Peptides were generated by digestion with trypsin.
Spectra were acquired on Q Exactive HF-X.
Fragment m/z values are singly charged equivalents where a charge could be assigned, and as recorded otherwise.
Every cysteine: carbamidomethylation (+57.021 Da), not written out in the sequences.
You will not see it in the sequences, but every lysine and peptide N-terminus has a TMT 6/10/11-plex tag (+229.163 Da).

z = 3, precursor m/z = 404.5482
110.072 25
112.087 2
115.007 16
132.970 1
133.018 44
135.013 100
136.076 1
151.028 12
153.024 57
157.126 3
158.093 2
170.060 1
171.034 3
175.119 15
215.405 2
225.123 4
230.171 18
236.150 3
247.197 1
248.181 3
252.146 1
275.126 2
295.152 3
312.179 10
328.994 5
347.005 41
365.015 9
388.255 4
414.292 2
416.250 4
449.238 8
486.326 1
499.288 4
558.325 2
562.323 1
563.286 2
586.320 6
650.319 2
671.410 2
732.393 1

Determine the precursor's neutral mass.
First m/z − 1.00728, then × 3: 1210.623 Da.

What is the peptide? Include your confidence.
WM(+15.99)SLHHR
Confidence in the match: high, 99%
Next best: n/a

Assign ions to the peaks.
175.119 = y1; 312.179 = y2; 449.238 = y3; 225.123 = y3++; 562.323 = y4; 416.250 = b1; 563.286 = b2; 650.319 = b3; 158.093 = y1-NH3; 295.152 = y2-NH3; 732.393 = y6-CH4SO; 499.288 = b2-CH4SO; 586.320 = b3-CH4SO; 388.255 = a1; 110.072 = Imm-H; 112.087 = Imm-R-NH3; 230.171 = intact tag

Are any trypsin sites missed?
No site was missed.

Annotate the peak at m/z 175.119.
m/z 175.119: y1, the last residue (R), charge 1+.

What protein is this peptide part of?
Platelet-activating factor acetylhydrolase IB subunit alpha1 (PAFAH1B3, Q15102), residues 23 to 29.

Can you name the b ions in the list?
b1, b2 and b3.